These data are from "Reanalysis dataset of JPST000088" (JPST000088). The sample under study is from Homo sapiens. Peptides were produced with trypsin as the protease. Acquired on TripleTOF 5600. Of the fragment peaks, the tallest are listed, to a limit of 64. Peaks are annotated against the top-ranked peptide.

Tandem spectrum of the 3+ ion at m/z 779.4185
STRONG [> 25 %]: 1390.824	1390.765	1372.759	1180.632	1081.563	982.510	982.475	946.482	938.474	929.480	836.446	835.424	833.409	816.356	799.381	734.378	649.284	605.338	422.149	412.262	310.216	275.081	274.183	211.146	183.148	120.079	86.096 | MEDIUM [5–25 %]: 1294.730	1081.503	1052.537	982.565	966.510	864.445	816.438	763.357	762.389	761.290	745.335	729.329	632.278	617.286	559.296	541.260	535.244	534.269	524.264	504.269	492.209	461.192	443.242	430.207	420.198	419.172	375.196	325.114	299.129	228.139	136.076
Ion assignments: 86.10 is immonium L/I, 120.08 is immonium F, 211.15 is internal IP, 274.18 is y2+, 275.08 is b2+, 310.22 is internal PIV, 422.15 is b3+, 461.19 is internal ETTE, 504.27 is y4+, 535.24 is b4+, 605.34 is y5+, 649.28 is b5+, 734.38 is y6+, 745.34 is b6-NH3+, 816.36 is b7-NH3+, 833.41 is b7+, 835.42 is y7+, 946.48 is b8+, 982.48 is y8+, 1081.56 is y9+, 1180.63 is y10+, 1372.76 is y12-H2O+, 1390.77 is y12+
Peptide call: NC[Carbamidomethyl]FLNLAIPIVVFTETTEVR
Estimated confidence: 99%
Chemical formula: C106H170N26O31S
Calculated monoisotopic mass: 2335.2246 Da
Intensity explained: 51%
Backbone bonds with an ion: 14 of 19
Protein match: Ubiquitin-like modifier-activating enzyme 6 (UBA6, A0AVT1)
Protein positions: 923-942
Taxon: Homo sapiens